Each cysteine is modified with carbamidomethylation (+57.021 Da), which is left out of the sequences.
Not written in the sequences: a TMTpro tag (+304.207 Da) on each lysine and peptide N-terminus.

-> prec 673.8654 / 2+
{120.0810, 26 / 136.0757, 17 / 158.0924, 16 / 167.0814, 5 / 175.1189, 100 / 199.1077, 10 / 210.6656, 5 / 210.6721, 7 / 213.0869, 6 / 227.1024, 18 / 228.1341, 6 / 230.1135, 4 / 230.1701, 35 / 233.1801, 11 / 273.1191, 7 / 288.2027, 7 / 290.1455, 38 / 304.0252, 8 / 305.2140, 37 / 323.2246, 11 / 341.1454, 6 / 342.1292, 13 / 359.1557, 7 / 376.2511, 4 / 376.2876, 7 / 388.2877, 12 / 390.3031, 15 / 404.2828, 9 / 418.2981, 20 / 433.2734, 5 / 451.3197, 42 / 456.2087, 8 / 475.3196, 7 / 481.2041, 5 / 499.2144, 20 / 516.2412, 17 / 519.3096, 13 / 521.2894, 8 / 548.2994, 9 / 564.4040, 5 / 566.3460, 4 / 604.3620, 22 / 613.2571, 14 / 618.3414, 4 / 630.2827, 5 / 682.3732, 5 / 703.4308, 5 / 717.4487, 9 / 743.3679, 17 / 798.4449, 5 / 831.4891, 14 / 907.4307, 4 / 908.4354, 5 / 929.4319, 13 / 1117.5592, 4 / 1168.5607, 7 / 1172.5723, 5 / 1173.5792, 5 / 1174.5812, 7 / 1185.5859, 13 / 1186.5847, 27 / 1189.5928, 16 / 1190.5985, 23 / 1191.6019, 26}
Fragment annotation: y1+ 175.1189, y2+ 290.1455, tag ion 305.2140, b3+ 604.3620, y4-NH3+ 499.2144, b1+ 418.2981, y6+ 743.3679, y4+ 516.2412, y1-NH3+ 158.0924, a1+ 390.3031, y5-NH3+ 613.2571, b5+ 831.4891, y8+ 929.4319, internal PED 342.1292, b4+ 717.4487, y2-NH3+ 273.1191, b2+ 475.3196, internal NPE 341.1454, y5+ 630.2827
Candidates:
- IGELNPEDR 99%
Molecular formula: C51[13C]7H96N14[15N]2O20
Monoisotopic mass: 1345.7162 Da
Precursor mass error: +0.0 ppm
Matched intensity: 45%
Cleavages seen: 7 of 8
Protein: Sulfite oxidase, mitochondrial (Suox, Q07116)
Residues: 158-166
Measured neutral mass: 1345.716 Da
Residues whose order the peaks leave open: P6-E7

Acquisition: Organism(s): Rattus norvegicus. Experimental condition: strain: Wistar (RjHan:WI), male; material: liver; fraction: 2. Peptides were produced with trypsin as the protease. Recorded with HCD fragmentation (instrument: Q Exactive HF).